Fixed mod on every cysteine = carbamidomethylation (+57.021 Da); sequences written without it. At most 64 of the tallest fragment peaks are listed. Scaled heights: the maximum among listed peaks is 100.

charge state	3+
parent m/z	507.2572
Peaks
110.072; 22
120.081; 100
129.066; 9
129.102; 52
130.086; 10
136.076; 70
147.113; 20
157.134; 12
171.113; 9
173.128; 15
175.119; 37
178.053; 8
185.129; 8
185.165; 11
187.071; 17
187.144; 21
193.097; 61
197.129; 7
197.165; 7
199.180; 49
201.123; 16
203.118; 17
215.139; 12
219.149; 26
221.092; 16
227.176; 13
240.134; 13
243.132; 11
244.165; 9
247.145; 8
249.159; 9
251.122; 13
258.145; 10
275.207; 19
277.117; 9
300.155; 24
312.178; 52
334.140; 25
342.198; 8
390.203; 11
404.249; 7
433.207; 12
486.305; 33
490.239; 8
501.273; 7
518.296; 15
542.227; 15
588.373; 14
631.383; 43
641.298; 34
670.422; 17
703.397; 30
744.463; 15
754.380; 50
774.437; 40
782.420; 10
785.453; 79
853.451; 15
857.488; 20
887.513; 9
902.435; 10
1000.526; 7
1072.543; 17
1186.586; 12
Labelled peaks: 175.119 is y1, 312.178 is y2, 542.227 is y4, 641.298 is y5, 754.380 is y6, 853.451 is y7, 1000.526 is y8, 1186.586 is y10, 221.092 is b2, 193.097 is a2, 300.155 is internal IGE, 334.140 is internal GEF, 433.207 is internal GEFV, 110.072 is H immonium, 120.081 is F immonium, 136.076 is Y immonium
Peptide call: GYIGEFVIVDDHR - near certain
Mods: none; Molecular formula: C69H102N18O21; Precursor error: +2.0 ppm; Explained intensity: 40%; Bonds covered: 9 of 12; Source protein: 40S ribosomal protein S15a (NEMVEDRAFT_v1g159589, A7RJV0); Organism: Nematostella vectensis; Neutral mass: 1518.750 Da; Stretches of unproven order: G1-Y2, G4-E5

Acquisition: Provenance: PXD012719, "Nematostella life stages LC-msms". The sample derives from Nematostella vectensis. The proteins were cleaved with trypsin. Recorded on Q Exactive. Note that fragments of known charge are reported as if singly charged.